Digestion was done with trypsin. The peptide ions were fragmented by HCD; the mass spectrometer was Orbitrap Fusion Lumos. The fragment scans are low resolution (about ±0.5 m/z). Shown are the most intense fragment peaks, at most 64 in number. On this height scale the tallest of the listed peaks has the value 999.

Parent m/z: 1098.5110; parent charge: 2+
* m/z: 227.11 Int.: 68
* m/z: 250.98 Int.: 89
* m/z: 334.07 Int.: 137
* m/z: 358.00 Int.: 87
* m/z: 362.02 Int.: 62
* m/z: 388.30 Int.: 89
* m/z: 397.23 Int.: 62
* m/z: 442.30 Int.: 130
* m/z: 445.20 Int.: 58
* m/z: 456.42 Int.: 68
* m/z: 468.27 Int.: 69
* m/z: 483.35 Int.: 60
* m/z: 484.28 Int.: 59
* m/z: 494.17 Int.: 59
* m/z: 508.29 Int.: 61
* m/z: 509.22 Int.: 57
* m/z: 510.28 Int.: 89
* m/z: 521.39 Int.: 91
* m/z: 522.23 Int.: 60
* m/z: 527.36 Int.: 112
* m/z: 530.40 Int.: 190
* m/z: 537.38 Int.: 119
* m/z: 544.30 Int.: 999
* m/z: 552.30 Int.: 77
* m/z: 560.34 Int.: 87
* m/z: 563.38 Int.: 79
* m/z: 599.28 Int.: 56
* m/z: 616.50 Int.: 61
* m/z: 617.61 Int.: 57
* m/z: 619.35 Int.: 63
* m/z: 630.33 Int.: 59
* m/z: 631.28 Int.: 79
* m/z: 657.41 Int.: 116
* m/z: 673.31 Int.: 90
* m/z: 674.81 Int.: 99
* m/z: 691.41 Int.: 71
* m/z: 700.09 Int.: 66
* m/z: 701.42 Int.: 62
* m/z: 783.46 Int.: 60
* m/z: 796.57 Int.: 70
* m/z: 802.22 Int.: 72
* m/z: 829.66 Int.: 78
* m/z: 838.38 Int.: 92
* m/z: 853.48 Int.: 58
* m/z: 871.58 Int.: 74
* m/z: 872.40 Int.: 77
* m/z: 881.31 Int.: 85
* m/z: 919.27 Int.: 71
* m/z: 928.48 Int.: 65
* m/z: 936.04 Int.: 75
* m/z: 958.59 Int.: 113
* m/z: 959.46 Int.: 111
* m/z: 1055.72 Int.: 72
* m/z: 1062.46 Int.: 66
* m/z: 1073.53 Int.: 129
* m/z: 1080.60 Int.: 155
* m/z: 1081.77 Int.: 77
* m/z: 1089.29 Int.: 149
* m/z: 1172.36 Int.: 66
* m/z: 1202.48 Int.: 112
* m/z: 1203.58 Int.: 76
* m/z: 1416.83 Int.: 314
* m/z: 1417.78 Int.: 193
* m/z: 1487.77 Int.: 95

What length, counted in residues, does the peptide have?
The peptide is 20 residues long.

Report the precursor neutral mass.
Subtract 1.00728 from the m/z and multiply the result by 2: 2195.007 Da.

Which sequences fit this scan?
DYESTLATLEDSPEDAALQK (0.99)

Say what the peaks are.
1416.83 -> y13, 1417.78 -> y13 isotope, 530.40 -> y5, 442.30 -> y4-NH3, 1073.53 -> y10, 537.38 -> y10++, 958.59 -> y9, 1202.48 -> y11, 1487.77 -> y14, 388.30 -> y3, 881.31 -> b8, 1203.58 -> y11 isotope, 871.58 -> y8, 691.41 -> b6-H2O

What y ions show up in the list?
y3, y5, y8, y9, y10, y11, y13 and y14.

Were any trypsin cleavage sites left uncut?
It has none.

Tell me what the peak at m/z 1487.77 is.
m/z 1487.77 is y14: the last 14 residues (ATLEDSPEDAALQK), charge 1+.